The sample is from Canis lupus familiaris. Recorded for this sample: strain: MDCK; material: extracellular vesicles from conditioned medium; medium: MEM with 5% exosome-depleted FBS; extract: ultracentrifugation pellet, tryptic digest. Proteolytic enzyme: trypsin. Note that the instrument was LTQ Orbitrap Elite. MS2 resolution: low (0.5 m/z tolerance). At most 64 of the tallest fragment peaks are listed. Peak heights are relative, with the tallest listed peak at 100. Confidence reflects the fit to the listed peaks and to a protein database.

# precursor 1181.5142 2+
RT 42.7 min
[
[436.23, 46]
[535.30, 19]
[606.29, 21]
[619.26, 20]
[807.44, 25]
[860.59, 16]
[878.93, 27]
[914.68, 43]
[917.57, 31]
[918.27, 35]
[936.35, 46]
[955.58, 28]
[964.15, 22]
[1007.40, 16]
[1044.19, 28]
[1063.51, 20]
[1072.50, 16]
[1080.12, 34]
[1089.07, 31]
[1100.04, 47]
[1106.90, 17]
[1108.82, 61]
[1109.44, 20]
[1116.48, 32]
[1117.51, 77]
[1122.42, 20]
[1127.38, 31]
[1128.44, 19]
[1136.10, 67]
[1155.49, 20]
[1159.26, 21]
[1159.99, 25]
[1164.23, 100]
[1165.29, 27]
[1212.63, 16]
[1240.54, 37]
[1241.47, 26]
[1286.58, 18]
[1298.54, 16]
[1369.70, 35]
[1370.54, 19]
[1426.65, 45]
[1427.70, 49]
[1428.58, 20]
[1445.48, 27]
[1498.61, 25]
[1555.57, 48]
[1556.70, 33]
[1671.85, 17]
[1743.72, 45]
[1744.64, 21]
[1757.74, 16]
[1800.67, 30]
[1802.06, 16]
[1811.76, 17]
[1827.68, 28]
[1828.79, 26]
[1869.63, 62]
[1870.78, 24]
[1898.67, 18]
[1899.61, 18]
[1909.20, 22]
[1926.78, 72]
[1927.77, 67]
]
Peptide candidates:
1. [+57.0215]-KYRNPSNC[+57.0215]YGEESNAVC[+57.0215]EK | 0.55
2. K[+57.0215]YRNPSNC[+57.0215]YGEESNAVC[+57.0215]EK | 0.10
Precursor neutral mass: 2361.014 Da
Annotation (best match):
| m/z | ion |
|---|---|
| 436.23 | y3 |
| 535.30 | y4 |
| 606.29 | y5 |
| 619.26 | b4 |
| 807.44 | y7 |
| 878.93 | b14++ |
| 914.68 | b15++ |
| 917.57 | b7 |
| 936.35 | y8 |
| 964.15 | b16++ |
| 1007.40 | y17++ |
| 1044.19 | b17++ |
| 1089.07 | y18++ |
| 1122.42 | y10 |
| 1240.54 | b9 |
| 1241.47 | b9 isotope |
| 1426.65 | b11 |
| 1427.70 | b11 isotope |
| 1445.48 | y12 |
| 1555.57 | b12 |
| 1556.70 | b12 isotope |
| 1743.72 | y15 |
| 1744.64 | y15 isotope |
| 1827.68 | b15 |
| 1828.79 | b15 isotope |
| 1926.78 | b16 |
| 1927.77 | b16 isotope |